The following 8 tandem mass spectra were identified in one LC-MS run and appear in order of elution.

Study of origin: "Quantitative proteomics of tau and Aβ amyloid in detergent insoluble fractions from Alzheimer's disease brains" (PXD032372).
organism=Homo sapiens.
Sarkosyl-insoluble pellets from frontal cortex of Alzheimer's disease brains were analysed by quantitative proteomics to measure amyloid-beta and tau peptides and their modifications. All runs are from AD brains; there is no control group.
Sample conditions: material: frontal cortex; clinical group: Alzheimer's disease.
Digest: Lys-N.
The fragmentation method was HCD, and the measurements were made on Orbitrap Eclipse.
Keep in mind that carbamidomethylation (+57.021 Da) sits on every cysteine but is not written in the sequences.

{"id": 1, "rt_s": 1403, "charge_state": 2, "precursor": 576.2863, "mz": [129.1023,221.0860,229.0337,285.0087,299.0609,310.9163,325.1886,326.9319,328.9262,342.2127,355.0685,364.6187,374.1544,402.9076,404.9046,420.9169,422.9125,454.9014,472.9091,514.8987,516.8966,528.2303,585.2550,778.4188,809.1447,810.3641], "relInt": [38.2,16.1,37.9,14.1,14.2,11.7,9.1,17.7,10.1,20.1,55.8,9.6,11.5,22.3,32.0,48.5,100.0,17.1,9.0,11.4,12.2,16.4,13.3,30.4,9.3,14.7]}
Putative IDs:
1) KVNPQGPGPEE (prob. 0.90)
Molecular formula: C49H78N14O18
Intensity explained: 19%
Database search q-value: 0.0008
Protein match: Glypican-1 (GPC1, P35052)
Observed mass: 1150.558 Da
Order taken from the database: K1-N3, P4-Q5, P7-G8, P9-E11
Peaks accounted for: 778.4188: b8 | 342.2127: b3 | 528.2303: y5 | 810.3641: y8 | 585.2550: y6 | 374.1544: y3 | 325.1886: b3-NH3

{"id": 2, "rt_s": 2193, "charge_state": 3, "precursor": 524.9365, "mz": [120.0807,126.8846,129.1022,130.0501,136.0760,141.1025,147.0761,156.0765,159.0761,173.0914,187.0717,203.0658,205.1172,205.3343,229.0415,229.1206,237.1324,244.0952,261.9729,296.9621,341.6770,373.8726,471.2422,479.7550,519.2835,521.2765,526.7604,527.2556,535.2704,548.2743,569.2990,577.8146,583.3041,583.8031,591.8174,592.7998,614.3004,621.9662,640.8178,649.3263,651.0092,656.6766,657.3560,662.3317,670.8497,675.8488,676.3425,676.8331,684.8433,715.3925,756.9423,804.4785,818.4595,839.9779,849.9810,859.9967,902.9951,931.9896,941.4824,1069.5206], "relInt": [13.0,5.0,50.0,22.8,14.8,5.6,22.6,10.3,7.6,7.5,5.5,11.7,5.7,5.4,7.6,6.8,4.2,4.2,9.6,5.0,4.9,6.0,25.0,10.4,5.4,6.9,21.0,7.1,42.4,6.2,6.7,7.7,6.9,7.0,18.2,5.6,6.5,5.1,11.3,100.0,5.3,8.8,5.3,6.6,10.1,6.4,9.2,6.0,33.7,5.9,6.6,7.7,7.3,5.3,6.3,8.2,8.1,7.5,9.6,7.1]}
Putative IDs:
1) KGERLNQDQLDAVS (prob. 0.90)
Molecular formula: C64H109N21O25
Intensity explained: 42%
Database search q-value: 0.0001
Protein match: Caprin-1 (CAPRIN1, Q14444)
Observed mass: 1571.788 Da
Order taken from the database: K1-D8, V13-S14
Peaks accounted for: 649.3263: b11²⁺ | 535.2704: b9²⁺ | 684.8433: b12²⁺ | 471.2422: b8²⁺ | 526.7604: b9-NH3²⁺ | 591.8174: b10²⁺ | 640.8178: b11-NH3²⁺ | 941.4824: b8 | 159.0761: internal GE-CO | 583.8031: b10-NH3²⁺ isotope | 583.3041: b10-NH3²⁺ | 205.1172: y2 | 187.0717: internal GE

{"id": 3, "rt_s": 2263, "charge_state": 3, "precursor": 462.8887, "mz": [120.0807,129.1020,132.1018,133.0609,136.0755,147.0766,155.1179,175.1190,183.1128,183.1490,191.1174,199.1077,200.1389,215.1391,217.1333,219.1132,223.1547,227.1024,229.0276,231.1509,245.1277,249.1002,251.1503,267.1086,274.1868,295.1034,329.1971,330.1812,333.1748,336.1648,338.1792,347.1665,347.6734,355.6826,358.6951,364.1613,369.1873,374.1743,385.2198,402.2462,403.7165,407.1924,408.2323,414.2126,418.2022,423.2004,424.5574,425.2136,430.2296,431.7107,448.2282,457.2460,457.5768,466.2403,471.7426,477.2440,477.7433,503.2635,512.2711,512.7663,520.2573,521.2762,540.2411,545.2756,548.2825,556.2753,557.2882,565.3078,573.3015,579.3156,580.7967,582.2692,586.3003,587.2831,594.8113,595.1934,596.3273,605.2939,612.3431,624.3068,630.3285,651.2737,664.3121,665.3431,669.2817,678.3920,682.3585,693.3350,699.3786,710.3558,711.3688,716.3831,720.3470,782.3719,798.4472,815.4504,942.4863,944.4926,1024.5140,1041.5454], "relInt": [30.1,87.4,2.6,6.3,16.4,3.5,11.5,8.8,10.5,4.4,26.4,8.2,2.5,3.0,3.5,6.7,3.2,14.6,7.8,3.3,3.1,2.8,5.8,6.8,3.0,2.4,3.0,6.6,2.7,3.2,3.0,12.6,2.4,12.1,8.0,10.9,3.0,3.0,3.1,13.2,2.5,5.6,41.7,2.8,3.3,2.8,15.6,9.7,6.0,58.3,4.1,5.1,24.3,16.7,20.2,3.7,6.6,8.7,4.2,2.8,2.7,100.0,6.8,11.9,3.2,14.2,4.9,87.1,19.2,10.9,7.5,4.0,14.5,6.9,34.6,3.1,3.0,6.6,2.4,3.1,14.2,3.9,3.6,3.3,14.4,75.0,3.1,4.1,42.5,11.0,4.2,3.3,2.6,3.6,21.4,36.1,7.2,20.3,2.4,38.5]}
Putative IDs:
1) KYDPTIEDSYR (prob. 0.90)
Molecular formula: C61H91N15O22
Intensity explained: 7%
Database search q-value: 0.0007
Observed mass: 1385.644 Da
Order taken from the database: K1-D3, P4-T5
Peaks accounted for: 136.0755: imm. Y | 669.2817: y5 | 425.2136: y3 | 175.1190: y1 | 587.2831: b5-H2O | 540.2411: y4 | 605.2939: b5 | 407.1924: b3 | 651.2737: y5-H2O | 782.3719: y6 | 338.1792: y2
Likely co-fragmented peptide: KAFPEHLYQRV/3 at m/z 463.25, with 200.1389: b2 | 274.1868: y2 | 402.2462: y3 | 565.3078: y4 | 573.3015: b5 | 678.3920: y5 | 815.4504: y6 | 944.4926: y7 | 1041.5454: y8

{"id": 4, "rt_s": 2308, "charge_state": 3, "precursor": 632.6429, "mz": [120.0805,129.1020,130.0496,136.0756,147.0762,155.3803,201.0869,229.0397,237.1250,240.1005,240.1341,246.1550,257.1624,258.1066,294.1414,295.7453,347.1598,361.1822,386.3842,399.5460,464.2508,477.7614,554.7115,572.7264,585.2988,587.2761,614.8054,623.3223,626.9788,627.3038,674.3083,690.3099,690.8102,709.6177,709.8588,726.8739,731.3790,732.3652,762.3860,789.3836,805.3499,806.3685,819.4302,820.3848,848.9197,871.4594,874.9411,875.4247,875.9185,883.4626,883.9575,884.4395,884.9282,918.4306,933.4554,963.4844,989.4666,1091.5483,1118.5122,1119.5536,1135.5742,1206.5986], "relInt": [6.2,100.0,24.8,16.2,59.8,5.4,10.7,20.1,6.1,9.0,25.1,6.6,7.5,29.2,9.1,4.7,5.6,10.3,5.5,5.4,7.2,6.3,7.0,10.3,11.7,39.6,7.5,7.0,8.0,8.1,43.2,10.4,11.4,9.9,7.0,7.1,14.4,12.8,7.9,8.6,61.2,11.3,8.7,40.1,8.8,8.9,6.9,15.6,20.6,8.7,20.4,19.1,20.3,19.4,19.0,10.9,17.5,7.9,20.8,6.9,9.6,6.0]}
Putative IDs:
1) KQFLSETEKMSPEDRA (prob. 0.99)
Molecular formula: C80H130N22O29S
Intensity explained: 31%
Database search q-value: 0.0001
Protein match: Ubiquitin carboxyl-terminal hydrolase isozyme L1 (UCHL1, P09936)
Observed mass: 1894.907 Da
Order taken from the database: K1-Q2, F3-L4, S5-E8, P12-E13, R15-A16
Peaks accounted for: 805.3499: y7 | 674.3083: y6 | 820.3848: y14²⁺ | 587.2761: y5 | 240.1341: b2-NH3 | 933.4554: y8 | 690.8102: y12²⁺ isotope | 963.4844: b8 | 690.3099: y12²⁺ | 361.1822: y3 | 294.1414: y5²⁺ | 626.9788: parent-NH3³⁺ | 257.1624: b2 | 246.1550: y2 | 120.0805: b2-H2O²⁺
Likely co-fragmented peptide: KQNDVFGEAEQ/2 at m/z 632.79, with 147.0762: y1 | 585.2988: b5 | 732.3652: b6 | 789.3836: b7 | 918.4306: b8 | 989.4666: b9 | 1118.5122: b10

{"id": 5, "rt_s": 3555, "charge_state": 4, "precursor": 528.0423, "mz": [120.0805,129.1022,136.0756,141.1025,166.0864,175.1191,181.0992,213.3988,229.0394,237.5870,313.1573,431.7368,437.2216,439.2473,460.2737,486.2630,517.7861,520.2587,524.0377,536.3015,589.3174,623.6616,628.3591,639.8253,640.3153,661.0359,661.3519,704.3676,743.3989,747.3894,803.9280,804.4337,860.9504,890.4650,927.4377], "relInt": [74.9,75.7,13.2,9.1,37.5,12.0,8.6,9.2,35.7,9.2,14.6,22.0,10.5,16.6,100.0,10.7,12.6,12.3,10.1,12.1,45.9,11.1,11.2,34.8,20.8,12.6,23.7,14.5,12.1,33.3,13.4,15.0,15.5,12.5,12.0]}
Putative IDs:
1) KLFNLSKEDDVRQYVVR (prob. 0.90)
Molecular formula: C94H153N27O28
Intensity explained: 42%
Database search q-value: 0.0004
Protein match: Small ribosomal subunit protein eS6 (RPS6, P62753)
Observed mass: 2108.140 Da
Order taken from the database: K1-F3, S6-K7, E8-D9, V11-V16
Peaks accounted for: 460.2737: y7²⁺ | 120.0805: imm. F | 639.8253: y10²⁺ | 747.3894: y12²⁺ | 860.9504: y14²⁺ | 804.4337: y13²⁺ isotope | 803.9280: y13²⁺ | 136.0756: imm. Y | 517.7861: y8²⁺ | 175.1191: y1 | 486.2630: b4-NH3

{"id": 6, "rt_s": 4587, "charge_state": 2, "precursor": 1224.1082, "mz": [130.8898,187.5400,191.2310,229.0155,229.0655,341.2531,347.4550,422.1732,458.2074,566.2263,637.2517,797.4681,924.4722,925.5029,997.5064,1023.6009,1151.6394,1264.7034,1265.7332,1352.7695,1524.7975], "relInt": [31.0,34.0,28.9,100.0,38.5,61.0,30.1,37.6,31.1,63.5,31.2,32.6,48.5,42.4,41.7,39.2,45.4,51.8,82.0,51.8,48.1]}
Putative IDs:
1) KVIPAADLSQQISTAGTEASGTGNM (prob. 0.90)
Molecular formula: C101H171N29O39S
Intensity explained: 34%
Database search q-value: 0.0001
Protein match: Glycogen phosphorylase, brain form (PYGB, P11216)
Observed mass: 2446.202 Da
Order taken from the database: K1-I3, P4-Q10, S13-E18, S20-G21, T22-M25
Peaks accounted for: 566.2263: y6 | 341.2531: b3 | 1264.7034: b12 | 1151.6394: b11 | 1023.6009: b10 | 422.1732: y4 | 637.2517: y7

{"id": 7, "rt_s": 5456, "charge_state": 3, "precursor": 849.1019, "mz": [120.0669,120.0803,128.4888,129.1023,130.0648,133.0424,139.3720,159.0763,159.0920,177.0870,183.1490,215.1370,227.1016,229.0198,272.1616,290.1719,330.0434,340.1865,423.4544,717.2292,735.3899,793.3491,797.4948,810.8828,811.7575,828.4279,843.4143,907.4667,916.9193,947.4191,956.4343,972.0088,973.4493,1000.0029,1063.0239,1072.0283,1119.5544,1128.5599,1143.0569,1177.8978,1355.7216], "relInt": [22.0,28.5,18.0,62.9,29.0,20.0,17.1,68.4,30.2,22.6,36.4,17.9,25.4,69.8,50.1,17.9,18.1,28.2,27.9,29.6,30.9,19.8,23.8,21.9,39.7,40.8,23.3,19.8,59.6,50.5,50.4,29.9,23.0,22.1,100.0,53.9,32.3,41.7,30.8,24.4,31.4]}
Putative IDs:
1) KGQIKEIGWTDVGGWTGQGGSILGT (prob. 0.90)
Molecular formula: C113H177N31O36
Intensity explained: 45%
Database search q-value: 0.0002
Protein match: ATP-dependent 6-phosphofructokinase, platelet type (PFKP, Q01813)
Observed mass: 2544.284 Da
Order taken from the database: K1-I7, G8-V12, T16-G17, Q18-G19, G20-S21
Peaks accounted for: 1063.0239: b21-H2O²⁺ | 159.0763: y2-H2O | 1072.0283: b21²⁺ | 272.1616: y3-H2O | 1128.5599: b22²⁺ | 828.4279: b15²⁺ | 1119.5544: b22-H2O²⁺ | 1355.7216: b12 | 735.3899: b14²⁺ | 159.0920: imm. W | 797.4948: b7 | 843.4143: parent-NH3³⁺ | 177.0870: y2 | 1000.0029: b19²⁺ | 120.0669: y1 | 907.4667: b17²⁺ | 290.1719: y3

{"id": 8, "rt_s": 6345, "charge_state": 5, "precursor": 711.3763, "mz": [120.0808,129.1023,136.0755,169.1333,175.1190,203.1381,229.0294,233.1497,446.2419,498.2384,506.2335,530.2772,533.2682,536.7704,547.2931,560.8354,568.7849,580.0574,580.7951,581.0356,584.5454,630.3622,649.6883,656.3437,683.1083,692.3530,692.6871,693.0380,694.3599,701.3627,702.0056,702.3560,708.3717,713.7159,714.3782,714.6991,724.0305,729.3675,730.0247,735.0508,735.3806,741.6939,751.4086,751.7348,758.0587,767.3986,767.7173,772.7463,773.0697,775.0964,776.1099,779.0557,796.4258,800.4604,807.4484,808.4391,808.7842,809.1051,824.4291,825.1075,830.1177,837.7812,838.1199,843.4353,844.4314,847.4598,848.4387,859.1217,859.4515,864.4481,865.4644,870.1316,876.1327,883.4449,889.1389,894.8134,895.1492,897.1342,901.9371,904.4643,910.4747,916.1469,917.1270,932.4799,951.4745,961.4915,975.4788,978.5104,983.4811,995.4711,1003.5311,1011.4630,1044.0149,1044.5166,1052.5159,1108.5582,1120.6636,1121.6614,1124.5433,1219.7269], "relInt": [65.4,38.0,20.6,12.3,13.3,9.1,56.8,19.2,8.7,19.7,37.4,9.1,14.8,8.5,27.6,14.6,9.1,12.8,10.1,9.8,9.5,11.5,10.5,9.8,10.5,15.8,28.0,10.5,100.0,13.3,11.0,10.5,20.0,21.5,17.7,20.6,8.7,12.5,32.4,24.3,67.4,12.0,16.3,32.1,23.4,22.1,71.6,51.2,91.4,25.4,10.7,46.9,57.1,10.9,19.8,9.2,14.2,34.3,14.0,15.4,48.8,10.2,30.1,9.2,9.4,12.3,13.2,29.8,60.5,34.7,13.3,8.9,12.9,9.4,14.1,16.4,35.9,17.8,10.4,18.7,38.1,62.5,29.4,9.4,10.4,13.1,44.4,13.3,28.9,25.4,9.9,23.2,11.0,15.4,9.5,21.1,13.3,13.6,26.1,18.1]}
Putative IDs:
1) KM(ox)AVTFIGNSTAIQELFKRISEQFTAM(ox)FRR (prob. 0.99)
Molecular formula: C158H254N44O45S2
Intensity explained: 32%
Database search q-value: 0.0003
Protein match: Tubulin beta chain (TUBB, P07437)
Observed mass: 3551.845 Da
Order taken from the database: K1-V4, E15-F17, K18-R19, I20-E22, Q23-R29
Peaks accounted for: 694.3599: b6 | 120.0808: imm. F | 916.1469: y23³⁺ | 859.4515: y21³⁺ isotope | 796.4258: y19³⁺ | 772.7463: y18³⁺ | 830.1177: y20³⁺ | 864.4481: b8 | 859.1217: y21³⁺ | 692.6871: y16³⁺ isotope | 547.2931: b5 | 735.0508: y17³⁺ | 807.4484: b7 | 897.1342: y22³⁺ | 692.3530: y16³⁺ | 533.2682: b10²⁺ | 978.5104: b9 | 701.3627: y11²⁺ | 175.1190: y1 | 961.4915: b9-NH3 | 630.3622: b6-CH4SO | 843.4353: y13²⁺ | 446.2419: b4 | 536.7704: y8²⁺